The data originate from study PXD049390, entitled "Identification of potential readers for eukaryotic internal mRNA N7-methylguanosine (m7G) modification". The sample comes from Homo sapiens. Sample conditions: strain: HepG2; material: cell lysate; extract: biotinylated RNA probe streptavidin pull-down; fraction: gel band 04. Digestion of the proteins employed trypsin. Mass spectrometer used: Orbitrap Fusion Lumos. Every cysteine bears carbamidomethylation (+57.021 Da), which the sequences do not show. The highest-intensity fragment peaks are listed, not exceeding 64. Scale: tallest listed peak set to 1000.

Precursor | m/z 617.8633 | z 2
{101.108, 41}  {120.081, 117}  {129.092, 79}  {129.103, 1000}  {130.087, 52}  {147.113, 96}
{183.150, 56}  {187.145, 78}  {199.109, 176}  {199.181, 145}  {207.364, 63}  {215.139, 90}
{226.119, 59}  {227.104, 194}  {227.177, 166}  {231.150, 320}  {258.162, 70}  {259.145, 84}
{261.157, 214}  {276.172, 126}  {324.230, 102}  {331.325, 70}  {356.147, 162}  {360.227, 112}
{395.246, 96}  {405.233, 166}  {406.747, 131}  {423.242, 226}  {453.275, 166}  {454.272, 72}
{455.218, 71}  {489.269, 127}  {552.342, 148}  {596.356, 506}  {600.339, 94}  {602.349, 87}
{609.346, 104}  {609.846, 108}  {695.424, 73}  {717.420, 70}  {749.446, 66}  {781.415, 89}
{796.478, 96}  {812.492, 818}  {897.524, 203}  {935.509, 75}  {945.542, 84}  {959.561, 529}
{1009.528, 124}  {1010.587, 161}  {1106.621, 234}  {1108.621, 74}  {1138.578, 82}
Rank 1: KFFPLIEVNK [99%]
Modified residues: none | Molecular formula: C61H95N13O14 | Error: -0.1 ppm | Share of listed intensity explained: 59% | Bonds covered: 8 of 9 | Protein: Replication protein A 70 kDa DNA-binding subunit (RPA1, P27694) | Organism: Homo sapiens | Precursor neutral mass: 1233.712 Da | Termini: one end was not made by the enzyme | Order not fixed by the main ion series: P4-L5
Marked peaks: 101.108: a1, 120.081: imm. F, 129.103: y1-H2O, 130.087: y1-NH3, 147.113: y1, 199.181: LI-CO internal, 227.177: LI internal, 258.162: b2-H2O, 259.145: b2-NH3, 261.157: y2, 276.172: b2, 324.230: PLI internal, 360.227: y3, 395.246: a3, 405.233: b3-H2O, 406.747: y7(2+), 423.242: b3, 453.275: PLIE internal, 489.269: y4, 552.342: PLIEV internal, 602.349: y5, 812.492: y7, 959.561: y8, 1106.621: y9